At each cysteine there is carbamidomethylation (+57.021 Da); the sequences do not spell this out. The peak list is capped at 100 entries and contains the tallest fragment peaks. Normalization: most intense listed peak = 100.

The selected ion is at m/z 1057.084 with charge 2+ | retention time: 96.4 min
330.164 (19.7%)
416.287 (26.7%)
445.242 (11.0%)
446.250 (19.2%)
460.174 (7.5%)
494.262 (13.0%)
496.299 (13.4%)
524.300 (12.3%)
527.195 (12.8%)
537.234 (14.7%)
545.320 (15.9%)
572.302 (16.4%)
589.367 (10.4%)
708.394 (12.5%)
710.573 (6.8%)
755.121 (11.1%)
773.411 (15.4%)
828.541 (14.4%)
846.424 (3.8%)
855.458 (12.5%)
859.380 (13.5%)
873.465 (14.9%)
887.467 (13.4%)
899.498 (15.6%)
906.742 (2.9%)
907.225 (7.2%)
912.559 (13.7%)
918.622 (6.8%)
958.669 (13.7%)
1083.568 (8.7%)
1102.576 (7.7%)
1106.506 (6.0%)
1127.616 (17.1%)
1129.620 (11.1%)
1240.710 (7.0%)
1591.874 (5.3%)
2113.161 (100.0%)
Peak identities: y4 (416.287); b5 (524.300); b8-H2O (855.458); b8 (873.465); y9 (899.498); b10-H2O (1083.568); y11 (1127.616); y12 (1240.710); precursor (2113.161)
Putative peptide: VPDVLFTTIDLPVDATVIGK (possible)

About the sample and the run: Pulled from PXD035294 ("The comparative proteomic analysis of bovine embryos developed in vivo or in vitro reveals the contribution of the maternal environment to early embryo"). Sample from Bos taurus. The digesting enzyme was trypsin. Which instrument? timsTOF.